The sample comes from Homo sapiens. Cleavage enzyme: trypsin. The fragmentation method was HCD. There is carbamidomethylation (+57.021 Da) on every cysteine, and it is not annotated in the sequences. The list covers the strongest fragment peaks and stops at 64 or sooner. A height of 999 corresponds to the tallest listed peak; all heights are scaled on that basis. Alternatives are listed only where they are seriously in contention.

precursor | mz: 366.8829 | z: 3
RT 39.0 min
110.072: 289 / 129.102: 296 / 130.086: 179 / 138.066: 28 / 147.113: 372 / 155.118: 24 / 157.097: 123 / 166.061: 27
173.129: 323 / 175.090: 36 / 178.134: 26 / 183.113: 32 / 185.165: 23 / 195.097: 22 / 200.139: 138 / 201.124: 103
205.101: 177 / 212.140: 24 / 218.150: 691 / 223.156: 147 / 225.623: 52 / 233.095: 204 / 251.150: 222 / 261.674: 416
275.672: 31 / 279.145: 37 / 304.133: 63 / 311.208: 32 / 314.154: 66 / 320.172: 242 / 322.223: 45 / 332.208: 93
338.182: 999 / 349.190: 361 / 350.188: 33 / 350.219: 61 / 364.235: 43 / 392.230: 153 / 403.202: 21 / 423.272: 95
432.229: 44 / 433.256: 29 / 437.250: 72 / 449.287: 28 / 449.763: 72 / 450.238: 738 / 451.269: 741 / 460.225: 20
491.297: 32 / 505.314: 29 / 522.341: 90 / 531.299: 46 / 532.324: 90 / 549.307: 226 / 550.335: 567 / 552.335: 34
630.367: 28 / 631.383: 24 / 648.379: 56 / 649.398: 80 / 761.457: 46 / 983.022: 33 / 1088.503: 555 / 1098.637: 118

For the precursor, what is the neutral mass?
Take the m/z, subtract 1.00728, multiply what remains by 3, and you get 1097.627 Da.

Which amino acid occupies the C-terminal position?
K (lysine).

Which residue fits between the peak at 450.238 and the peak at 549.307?
The gap is 99.069, which matches valine (V), residue mass 99.068.

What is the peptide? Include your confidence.
SIHIVVTMAK - 99%

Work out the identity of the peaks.
y1 (147.11), y2 (218.15), y3 (349.19), y4 (450.24), y4++ (225.62), y5 (549.31), y6 (648.38), y7 (761.46), y8++ (449.76), b2 (201.12), b3 (338.18), b4 (451.27), b5 (550.34), b5++ (275.67), b6 (649.40), y1-H2O (129.10), y1-NH3 (130.09), y2-H2O (200.14), y4-H2O (432.23), y5-H2O (531.30), y6-H2O (630.37), b2-H2O (183.11), b3-H2O (320.17), b4-H2O (433.26), b5-H2O (532.32), a2 (173.13), a4 (423.27), a5 (522.34), parent (1098.64), internal TM-CO (205.10), internal IH-CO (223.16), internal TM (233.10), internal IH (251.15), internal TMA (304.13), internal HIV (350.22), internal IHI (364.24), internal VTMA (403.20), internal HIVV (449.29), immonium H (110.07)

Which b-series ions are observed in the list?
b2, b3, b4, b5 and b6.